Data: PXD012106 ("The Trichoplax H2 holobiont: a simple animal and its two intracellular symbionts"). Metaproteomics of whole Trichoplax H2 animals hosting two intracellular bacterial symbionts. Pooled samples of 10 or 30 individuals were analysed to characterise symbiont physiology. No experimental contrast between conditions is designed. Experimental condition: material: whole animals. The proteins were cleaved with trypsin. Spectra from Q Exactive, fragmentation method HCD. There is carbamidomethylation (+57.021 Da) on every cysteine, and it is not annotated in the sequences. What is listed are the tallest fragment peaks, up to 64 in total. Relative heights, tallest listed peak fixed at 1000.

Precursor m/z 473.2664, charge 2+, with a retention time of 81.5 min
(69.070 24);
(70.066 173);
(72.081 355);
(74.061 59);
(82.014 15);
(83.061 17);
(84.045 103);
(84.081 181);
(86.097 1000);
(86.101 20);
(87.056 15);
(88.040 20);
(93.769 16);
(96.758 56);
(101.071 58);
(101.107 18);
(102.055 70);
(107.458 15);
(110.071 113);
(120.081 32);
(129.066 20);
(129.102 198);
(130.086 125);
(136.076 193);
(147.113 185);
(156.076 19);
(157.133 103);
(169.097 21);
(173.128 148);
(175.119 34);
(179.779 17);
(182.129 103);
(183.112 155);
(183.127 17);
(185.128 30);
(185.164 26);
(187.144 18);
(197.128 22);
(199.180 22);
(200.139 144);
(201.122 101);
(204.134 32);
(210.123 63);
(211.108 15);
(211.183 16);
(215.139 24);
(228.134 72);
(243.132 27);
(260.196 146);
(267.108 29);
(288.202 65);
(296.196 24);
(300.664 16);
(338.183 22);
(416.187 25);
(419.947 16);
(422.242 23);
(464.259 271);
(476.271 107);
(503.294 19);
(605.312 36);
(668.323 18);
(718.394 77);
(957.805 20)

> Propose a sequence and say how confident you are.
- QVIESELK, 99%

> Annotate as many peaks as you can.
ion	m/z
y(1)	147.113
y(2)	260.196
y(4)	476.271
y(5)	605.312
y(6)	718.394
b(2)	228.134
y(1)-H2O	129.102
y(1)-NH3	130.086
b(2)-H2O	210.123
b(2)-NH3	211.108
b(6)-H2O	668.323
a(1)	101.071
a(2)	200.139
p-H2O^2	464.259
int. IE-CO	215.139
int. IE	243.132
imm. V	72.081
imm. E-H2O	84.045
imm. K-NH3	84.081
imm. L/I	86.097
imm. K	101.107
imm. E	102.055

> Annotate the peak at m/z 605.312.
The peak at m/z 605.312 is y(5): the last 5 residues (ESELK), charge 1+.

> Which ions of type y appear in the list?
y1, y2, y4, y5 and y6.

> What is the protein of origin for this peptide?
BRO1 domain-containing protein (TRIADDRAFT_38299, B3S8N5, Trichoplax adhaerens), residues 566 to 573.